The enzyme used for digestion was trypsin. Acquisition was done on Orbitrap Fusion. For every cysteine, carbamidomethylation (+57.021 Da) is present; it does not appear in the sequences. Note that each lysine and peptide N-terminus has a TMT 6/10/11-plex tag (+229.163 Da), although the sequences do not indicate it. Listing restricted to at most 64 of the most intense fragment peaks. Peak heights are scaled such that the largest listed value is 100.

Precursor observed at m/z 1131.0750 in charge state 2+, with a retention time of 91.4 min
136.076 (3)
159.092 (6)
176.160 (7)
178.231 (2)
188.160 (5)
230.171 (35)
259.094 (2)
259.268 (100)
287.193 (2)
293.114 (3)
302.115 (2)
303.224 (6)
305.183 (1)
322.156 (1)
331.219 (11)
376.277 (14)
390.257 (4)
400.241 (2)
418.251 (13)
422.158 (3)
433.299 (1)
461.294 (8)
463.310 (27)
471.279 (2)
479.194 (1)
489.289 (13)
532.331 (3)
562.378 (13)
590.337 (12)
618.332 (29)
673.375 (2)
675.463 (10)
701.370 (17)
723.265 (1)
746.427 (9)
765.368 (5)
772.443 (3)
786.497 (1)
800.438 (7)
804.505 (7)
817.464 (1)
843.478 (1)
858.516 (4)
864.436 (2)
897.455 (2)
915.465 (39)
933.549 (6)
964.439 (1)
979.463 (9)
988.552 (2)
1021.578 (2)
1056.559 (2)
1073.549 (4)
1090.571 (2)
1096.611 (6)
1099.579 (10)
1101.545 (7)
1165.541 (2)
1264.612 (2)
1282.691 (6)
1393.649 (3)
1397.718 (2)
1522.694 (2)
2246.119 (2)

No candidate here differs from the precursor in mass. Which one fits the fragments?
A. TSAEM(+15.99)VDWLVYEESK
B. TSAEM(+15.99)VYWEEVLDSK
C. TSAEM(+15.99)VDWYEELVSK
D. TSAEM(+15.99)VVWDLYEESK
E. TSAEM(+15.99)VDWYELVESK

C
b and y ions matched to peaks: 13 for A, 9 for B, 17 for C, 10 for D and 15 for E.

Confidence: 99%
Fragment matches: 376.277 -> y1, 463.310 -> y2, 562.378 -> y3, 675.463 -> y4, 804.505 -> y5, 933.549 -> y6, 1096.611 -> y7, 1282.691 -> y8, 1397.718 -> y9, 331.219 -> b1, 418.251 -> b2, 489.289 -> b3, 618.332 -> b4, 765.368 -> b5, 864.436 -> b6, 979.463 -> b7, 1165.541 -> b8, 786.497 -> y5-H2O, 400.241 -> b2-H2O, 471.279 -> b3-H2O, 701.370 -> b5-CH4SO, 800.438 -> b6-CH4SO, 915.465 -> b7-CH4SO, 1101.545 -> b8-CH4SO, 1264.612 -> b9-CH4SO, 1393.649 -> b10-CH4SO, 1522.694 -> b11-CH4SO, 303.224 -> a1, 390.257 -> a2, 461.294 -> a3, 590.337 -> a4, 259.094 -> internal EE, 293.114 -> internal YE, 302.115 -> internal DW, 422.158 -> internal YEE, 479.194 -> internal WYE, 136.076 -> Y immonium, 159.092 -> W immonium, 230.171 -> cleaved tag